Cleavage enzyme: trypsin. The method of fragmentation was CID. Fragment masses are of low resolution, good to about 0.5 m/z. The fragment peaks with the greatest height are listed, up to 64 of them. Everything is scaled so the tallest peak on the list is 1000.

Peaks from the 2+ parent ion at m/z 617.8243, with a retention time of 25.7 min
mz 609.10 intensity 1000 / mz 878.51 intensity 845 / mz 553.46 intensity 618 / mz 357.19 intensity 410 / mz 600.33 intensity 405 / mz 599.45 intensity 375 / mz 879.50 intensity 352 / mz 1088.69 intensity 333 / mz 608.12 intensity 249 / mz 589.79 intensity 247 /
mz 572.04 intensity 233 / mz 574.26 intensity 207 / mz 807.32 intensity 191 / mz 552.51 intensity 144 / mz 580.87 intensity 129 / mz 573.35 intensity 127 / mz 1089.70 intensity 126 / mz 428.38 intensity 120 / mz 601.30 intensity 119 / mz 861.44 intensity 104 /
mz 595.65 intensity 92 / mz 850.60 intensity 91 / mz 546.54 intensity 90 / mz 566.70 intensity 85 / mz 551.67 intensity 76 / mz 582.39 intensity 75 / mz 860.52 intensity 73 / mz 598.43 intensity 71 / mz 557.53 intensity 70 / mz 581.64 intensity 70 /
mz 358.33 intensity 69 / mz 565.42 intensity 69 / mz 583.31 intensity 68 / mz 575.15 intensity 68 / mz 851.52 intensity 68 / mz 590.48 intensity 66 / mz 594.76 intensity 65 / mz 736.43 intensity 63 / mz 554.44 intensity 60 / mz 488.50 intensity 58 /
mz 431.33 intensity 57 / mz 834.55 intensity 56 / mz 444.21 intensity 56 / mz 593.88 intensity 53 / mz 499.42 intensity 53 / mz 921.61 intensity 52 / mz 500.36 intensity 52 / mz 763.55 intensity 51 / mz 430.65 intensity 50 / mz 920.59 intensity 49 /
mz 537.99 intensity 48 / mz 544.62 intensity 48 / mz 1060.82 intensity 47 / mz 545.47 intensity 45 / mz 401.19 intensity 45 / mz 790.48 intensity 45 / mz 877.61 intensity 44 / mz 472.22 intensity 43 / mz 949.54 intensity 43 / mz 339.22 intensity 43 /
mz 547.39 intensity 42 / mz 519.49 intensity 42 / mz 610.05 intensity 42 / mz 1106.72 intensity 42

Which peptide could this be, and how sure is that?
ERDATYAAPLK
Reliability: near certain

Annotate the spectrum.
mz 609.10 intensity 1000 parent-H2O²⁺ / mz 878.51 intensity 845 b8 / mz 553.46 intensity 618 y10²⁺ / mz 357.19 intensity 410 y3 / mz 600.33 intensity 405 ? / mz 599.45 intensity 375 ? / mz 879.50 intensity 352 b8+i / mz 1088.69 intensity 333 b10 / mz 608.12 intensity 249 ? / mz 589.79 intensity 247 ? /
mz 572.04 intensity 233 ? / mz 574.26 intensity 207 ? / mz 807.32 intensity 191 b7 / mz 552.51 intensity 144 ? / mz 580.87 intensity 129 ? / mz 573.35 intensity 127 b5 / mz 1089.70 intensity 126 b10+i / mz 428.38 intensity 120 y4 / mz 601.30 intensity 119 ? / mz 861.44 intensity 104 b8-NH3 /
mz 595.65 intensity 92 ? / mz 850.60 intensity 91 ? / mz 546.54 intensity 90 ? / mz 566.70 intensity 85 ? / mz 551.67 intensity 76 ? / mz 582.39 intensity 75 ? / mz 860.52 intensity 73 b8-H2O / mz 598.43 intensity 71 ? / mz 557.53 intensity 70 ? / mz 581.64 intensity 70 ? /
mz 358.33 intensity 69 y3+i / mz 565.42 intensity 69 ? / mz 583.31 intensity 68 ? / mz 575.15 intensity 68 ? / mz 851.52 intensity 68 ? / mz 590.48 intensity 66 ? / mz 594.76 intensity 65 ? / mz 736.43 intensity 63 b6 / mz 554.44 intensity 60 ? / mz 488.50 intensity 58 ? /
mz 431.33 intensity 57 ? / mz 834.55 intensity 56 y8 / mz 444.21 intensity 56 a4 / mz 593.88 intensity 53 ? / mz 499.42 intensity 53 y5 / mz 921.61 intensity 52 ? / mz 500.36 intensity 52 ? / mz 763.55 intensity 51 y7 / mz 430.65 intensity 50 ? / mz 920.59 intensity 49 ? /
mz 537.99 intensity 48 ? / mz 544.62 intensity 48 ? / mz 1060.82 intensity 47 ? / mz 545.47 intensity 45 ? / mz 401.19 intensity 45 b3 / mz 790.48 intensity 45 b7-NH3 / mz 877.61 intensity 44 ? / mz 472.22 intensity 43 b4 / mz 949.54 intensity 43 y9 / mz 339.22 intensity 43 y3-H2O /
mz 547.39 intensity 42 ? / mz 519.49 intensity 42 ? / mz 610.05 intensity 42 ? / mz 1106.72 intensity 42 ?

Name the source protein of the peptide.
DNA-directed RNA polymerase subunit beta (rpoB, A0A1M5ZRY5, Butyrivibrio fibrisolvens), residues 87 to 97; the same sequence is also encoded elsewhere (other genes: 3).